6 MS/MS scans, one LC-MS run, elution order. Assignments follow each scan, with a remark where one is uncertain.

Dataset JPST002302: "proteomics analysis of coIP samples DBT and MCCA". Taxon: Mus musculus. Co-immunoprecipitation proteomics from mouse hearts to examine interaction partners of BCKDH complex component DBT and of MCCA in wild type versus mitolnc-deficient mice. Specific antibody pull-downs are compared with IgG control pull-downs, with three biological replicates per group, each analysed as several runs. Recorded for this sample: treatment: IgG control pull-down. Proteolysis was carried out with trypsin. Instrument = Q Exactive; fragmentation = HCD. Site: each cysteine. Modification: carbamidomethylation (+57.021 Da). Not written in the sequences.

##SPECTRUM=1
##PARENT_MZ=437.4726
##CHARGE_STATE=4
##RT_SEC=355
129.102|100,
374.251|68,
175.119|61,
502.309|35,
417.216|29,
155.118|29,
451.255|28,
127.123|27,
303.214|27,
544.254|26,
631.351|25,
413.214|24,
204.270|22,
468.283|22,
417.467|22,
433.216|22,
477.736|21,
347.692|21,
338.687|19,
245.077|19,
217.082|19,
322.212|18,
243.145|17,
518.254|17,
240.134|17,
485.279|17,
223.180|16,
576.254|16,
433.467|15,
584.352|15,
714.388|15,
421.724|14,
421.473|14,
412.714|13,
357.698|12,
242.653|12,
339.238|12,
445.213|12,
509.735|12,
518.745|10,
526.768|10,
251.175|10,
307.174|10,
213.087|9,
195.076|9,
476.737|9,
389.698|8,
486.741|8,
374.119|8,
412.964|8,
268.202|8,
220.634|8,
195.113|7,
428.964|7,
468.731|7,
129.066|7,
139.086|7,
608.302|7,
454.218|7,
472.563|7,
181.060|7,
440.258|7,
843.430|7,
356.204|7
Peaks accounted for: 175.12 [y1+] | 303.21 [y2+] | 374.25 [y3+] | 502.31 [y4+] | 631.35 [y5+] | 485.28 [y4-NH3+] | 243.15 [y4-NH3++] | 307.17 [y5-H2O++] | 433.22 [prec-NH3++++] | 374.12 [int. DEE] | 433.47 [prec-NH3++++ 13C]
Assignment: KLAEK[Acetyl]DEEMEQAKR
How sure: 0.80
Alternatives: K[Acetyl]LAEKDEEMEQAKR 0.10

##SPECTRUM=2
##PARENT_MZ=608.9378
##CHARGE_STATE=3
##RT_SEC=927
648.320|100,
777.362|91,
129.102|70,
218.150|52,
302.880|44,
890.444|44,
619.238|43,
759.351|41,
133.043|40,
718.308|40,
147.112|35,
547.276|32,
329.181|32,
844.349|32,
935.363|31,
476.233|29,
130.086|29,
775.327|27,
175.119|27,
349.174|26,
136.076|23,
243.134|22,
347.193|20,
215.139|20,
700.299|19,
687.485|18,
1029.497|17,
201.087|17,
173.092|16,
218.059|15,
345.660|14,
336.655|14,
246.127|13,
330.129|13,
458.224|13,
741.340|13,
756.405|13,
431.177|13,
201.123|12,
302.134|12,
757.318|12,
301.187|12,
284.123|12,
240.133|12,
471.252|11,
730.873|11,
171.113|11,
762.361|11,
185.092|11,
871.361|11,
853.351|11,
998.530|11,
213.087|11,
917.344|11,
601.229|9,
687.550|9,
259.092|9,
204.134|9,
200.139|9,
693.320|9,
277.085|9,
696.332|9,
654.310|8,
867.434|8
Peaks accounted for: 147.11 [y1+] | 218.15 [y2+] | 347.19 [y3+] | 476.23 [y4+] | 547.28 [y5+] | 648.32 [y6+] | 777.36 [y7+] | 890.44 [y8+] | 171.11 [b1+] | 619.24 [b5+] | 718.31 [b6+] | 775.33 [b7+] | 935.36 [b8+] | 129.10 [y1-H2O+] | 130.09 [y1-NH3+] | 200.14 [y2-H2O+] | 201.12 [y2-NH3+] | 329.18 [y3-H2O+] | 458.22 [y4-H2O+] | 759.35 [y7-H2O+] | 601.23 [b5-H2O+] | 654.31 [b6-CH4SO+] | 700.30 [b6-H2O+] | 757.32 [b7-H2O+] | 871.36 [b8-CH4SO+] | 917.34 [b8-H2O+] | 173.09 [int. TA] | 201.09 [int. AE] | 215.14 [int. LE-CO] | 218.06 [int. GC] | 243.13 [int. LE] | 259.09 [int. EE] | 277.09 [int. M[Oxidation]E] | 284.12 [int. ETA-H2O] | 302.13 [int. ETA] | 330.13 [int. AEE] | 431.18 [int. ETAE] | 133.04 [Imm-C(cam)]
Assignment: [Acetyl]-KM[Oxidation]EDGVGCLETAEEAK
How sure: 0.98
Alternatives: nothing close
Calculated monoisotopic mass: 1823.7917 Da | Mass error: -0.1 ppm | Protein: Myosin-9 (Myh9, Q8VDD5)

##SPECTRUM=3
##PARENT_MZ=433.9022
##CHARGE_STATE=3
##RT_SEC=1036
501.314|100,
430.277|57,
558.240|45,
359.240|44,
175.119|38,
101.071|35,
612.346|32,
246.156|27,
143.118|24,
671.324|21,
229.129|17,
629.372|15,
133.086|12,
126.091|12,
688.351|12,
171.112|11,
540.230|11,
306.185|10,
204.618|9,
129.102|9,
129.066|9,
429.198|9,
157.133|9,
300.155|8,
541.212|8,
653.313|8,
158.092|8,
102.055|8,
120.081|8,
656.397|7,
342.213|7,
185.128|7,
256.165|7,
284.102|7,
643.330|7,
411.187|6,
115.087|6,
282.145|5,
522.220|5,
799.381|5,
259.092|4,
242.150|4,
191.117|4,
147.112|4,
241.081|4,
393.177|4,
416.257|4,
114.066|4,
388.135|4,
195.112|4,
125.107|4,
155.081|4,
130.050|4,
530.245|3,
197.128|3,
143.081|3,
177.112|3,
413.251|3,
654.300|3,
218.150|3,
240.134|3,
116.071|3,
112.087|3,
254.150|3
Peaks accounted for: 175.12 [y1+] | 246.16 [y2+] | 359.24 [y3+] | 430.28 [y4+] | 501.31 [y5+] | 629.37 [y6+] | 171.11 [b1+] | 300.16 [b2+] | 429.20 [b3+] | 558.24 [b4+] | 671.32 [b5+] | 799.38 [b6+] | 158.09 [y1-NH3+] | 229.13 [y2-NH3+] | 342.21 [y3-NH3+] | 413.25 [y4-NH3+] | 612.35 [y6-NH3+] | 282.15 [b2-H2O+] | 411.19 [b3-H2O+] | 540.23 [b4-H2O+] | 541.21 [b4-NH3+] | 653.31 [b5-H2O+] | 654.30 [b5-NH3+] | 143.12 [a1+] | 530.25 [a4+] | 643.33 [a5+] | 115.09 [int. AA-CO] | 143.08 [int. AA] | 157.13 [int. AL-CO] | 185.13 [int. AL] | 241.08 [int. EE-H2O] | 242.15 [int. LQ] | 256.17 [int. AAL] | 259.09 [int. EE] | 388.14 [int. EEE] | 101.07 [Imm-Q] | 102.06 [Imm-E] | 112.09 [Imm-R-NH3]
Assignment: [Acetyl]-KEEELQAALAR
How sure: 0.98
Alternatives: nothing close
Calculated monoisotopic mass: 1298.6830 Da | Mass error: +1.3 ppm

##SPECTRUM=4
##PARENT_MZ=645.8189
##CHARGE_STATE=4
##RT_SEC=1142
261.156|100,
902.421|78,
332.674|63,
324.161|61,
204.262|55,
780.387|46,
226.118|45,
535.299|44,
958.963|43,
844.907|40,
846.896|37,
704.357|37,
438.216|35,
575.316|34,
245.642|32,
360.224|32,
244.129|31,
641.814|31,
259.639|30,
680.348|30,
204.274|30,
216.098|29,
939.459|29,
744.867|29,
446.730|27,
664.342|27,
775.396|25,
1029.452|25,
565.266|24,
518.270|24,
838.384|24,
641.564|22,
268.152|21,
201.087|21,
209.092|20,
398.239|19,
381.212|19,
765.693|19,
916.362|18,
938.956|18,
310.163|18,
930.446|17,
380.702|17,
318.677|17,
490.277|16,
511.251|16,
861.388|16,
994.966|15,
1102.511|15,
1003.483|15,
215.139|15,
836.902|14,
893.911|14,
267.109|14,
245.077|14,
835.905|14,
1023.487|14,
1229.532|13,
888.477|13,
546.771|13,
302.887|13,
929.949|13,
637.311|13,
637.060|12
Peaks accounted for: 261.16 [y2+] | 360.22 [y3+] | 575.32 [y5+] | 704.36 [y6+] | 775.40 [y7+] | 888.48 [y8+] | 680.35 [y12++] | 744.87 [y13++] | 780.39 [y14++] | 844.91 [y15++] | 902.42 [y16++] | 958.96 [y17++] | 1023.49 [y18++] | 398.24 [b3+] | 535.30 [b4+] | 268.15 [b4++] | 664.34 [b5+] | 332.67 [b5++] | 446.73 [b7++] | 511.25 [b8++] | 546.77 [b9++] | 846.90 [b14++] | 938.96 [b16++] | 1003.48 [b17++] | 244.13 [y2-NH3+] | 835.91 [y15-H2O++] | 893.91 [y16-NH3++] | 381.21 [b3-NH3+] | 518.27 [b4-NH3+] | 259.64 [b4-NH3++] | 324.16 [b5-NH3++] | 380.70 [b6-NH3++] | 438.22 [b7-NH3++] | 838.38 [b14-NH3++] | 929.95 [b16-H2O++] | 930.45 [b16-NH3++] | 994.97 [b17-NH3++] | 1102.51 [b19-NH3++] | 641.56 [prec-NH3++++] | 201.09 [int. EA] | 216.10 [int. SQ] | 245.08 [int. DE] | 267.11 [int. HE] | 641.81 [prec-NH3++++ 13C] | 939.46 [b16++ 13C]
Assignment: [Acetyl]-KVQHELDEAEERADIAESQVNK
How sure: 0.65
Alternatives: K[Acetyl]VQHELDEAEERADIAESQVNK 0.35

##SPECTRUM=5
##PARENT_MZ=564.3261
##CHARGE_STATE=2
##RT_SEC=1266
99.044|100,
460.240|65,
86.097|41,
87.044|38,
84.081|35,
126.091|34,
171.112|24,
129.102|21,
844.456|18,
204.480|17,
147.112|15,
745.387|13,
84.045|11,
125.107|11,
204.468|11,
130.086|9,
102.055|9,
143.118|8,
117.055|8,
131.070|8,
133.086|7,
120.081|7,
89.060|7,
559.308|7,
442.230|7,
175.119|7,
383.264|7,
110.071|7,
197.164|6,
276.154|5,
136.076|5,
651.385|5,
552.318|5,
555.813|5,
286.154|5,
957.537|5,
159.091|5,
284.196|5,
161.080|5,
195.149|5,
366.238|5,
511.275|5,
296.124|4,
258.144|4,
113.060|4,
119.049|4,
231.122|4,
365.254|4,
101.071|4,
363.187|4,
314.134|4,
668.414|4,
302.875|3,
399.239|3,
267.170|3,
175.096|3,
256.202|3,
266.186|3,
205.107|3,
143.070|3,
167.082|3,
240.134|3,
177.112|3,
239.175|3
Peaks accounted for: 147.11 [y1+] | 276.15 [y2+] | 363.19 [y3+] | 460.24 [y4+] | 559.31 [y5+] | 745.39 [y6+] | 844.46 [y7+] | 957.54 [y8+] | 171.11 [b1+] | 284.20 [b2+] | 383.26 [b3+] | 668.41 [b5+] | 129.10 [y1-H2O+] | 130.09 [y1-NH3+] | 258.14 [y2-H2O+] | 442.23 [y4-H2O+] | 266.19 [b2-H2O+] | 267.17 [b2-NH3+] | 365.25 [b3-H2O+] | 366.24 [b3-NH3+] | 552.32 [b4-NH3+] | 651.39 [b5-NH3+] | 143.12 [a1+] | 256.20 [a2+] | 555.81 [prec-NH3++] | 296.12 [int. PSE-H2O] | 314.13 [int. PSE] | 399.24 [int. LVW] | 84.05 [Imm-E-H2O] | 84.08 [Imm-K-NH3] | 86.10 [Imm-L/I] | 102.06 [Imm-E] | 159.09 [Imm-W]
Assignment: [Acetyl]-KLVWVPSEK
How sure: 0.95
Alternatives: nothing close
Calculated monoisotopic mass: 1126.6386 Da | Mass error: -0.9 ppm | Protein: Myosin-11 (Myh11, O08638)

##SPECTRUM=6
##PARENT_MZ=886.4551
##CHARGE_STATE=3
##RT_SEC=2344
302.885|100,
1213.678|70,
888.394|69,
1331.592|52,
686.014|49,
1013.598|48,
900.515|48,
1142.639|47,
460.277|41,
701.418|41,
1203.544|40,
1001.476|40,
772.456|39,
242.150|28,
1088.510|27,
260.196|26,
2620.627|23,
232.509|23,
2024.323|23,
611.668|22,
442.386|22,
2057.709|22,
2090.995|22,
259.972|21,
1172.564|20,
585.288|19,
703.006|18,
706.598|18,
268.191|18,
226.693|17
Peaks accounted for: 260.20 [y2+] | 460.28 [y4+] | 701.42 [y6+] | 772.46 [y7+] | 900.52 [y8+] | 1013.60 [y9+] | 1142.64 [y10+] | 1213.68 [y11+] | 585.29 [b5+] | 888.39 [b8+] | 1001.48 [b9+] | 1088.51 [b10+] | 1203.54 [b11+] | 1331.59 [b12+] | 242.15 [int. QI]
Assignment: [Acetyl]-KLEGDSTDLSDQIAELQAQIAELK
How sure: 0.98
Alternatives: nothing close
Calculated monoisotopic mass: 2656.3443 Da | Mass error: -0.3 ppm | Protein: Myosin-9 (Myh9, Q8VDD5)